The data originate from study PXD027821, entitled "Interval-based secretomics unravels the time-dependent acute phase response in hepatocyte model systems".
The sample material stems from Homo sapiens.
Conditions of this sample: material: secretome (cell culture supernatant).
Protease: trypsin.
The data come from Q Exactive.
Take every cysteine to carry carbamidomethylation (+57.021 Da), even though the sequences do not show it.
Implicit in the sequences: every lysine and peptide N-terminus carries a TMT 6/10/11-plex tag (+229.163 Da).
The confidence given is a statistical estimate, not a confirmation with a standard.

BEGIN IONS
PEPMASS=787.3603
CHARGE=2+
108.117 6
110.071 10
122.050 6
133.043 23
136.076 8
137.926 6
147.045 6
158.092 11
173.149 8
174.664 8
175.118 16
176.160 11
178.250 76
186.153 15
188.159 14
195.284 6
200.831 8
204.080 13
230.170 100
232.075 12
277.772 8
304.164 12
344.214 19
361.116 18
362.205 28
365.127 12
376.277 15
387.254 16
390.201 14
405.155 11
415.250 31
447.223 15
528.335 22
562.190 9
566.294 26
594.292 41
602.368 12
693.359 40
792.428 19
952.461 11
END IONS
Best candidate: CGFVVCAECSR, 0.99
Monoisotopic mass: 1572.7050 Da
Error: +0.7 ppm
Matched intensity: 52%
Cleavages seen: 7 of 10
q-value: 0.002
Source protein: Pleckstrin homology domain-containing family F member 1 (PLEKHF1, Q96S99)
Species: Homo sapiens
Peak labels: 175.118 y1, 390.201 b1, 447.223 b2, 594.292 b3, 693.359 b4, 792.428 b5, 952.461 b6, 158.092 y1-NH3, 405.155 y3-NH3, 362.205 a1, 566.294 a3, 304.164 int GFV, 361.116 int CAE, 133.043 C(cam) immonium, 230.170 cleaved tag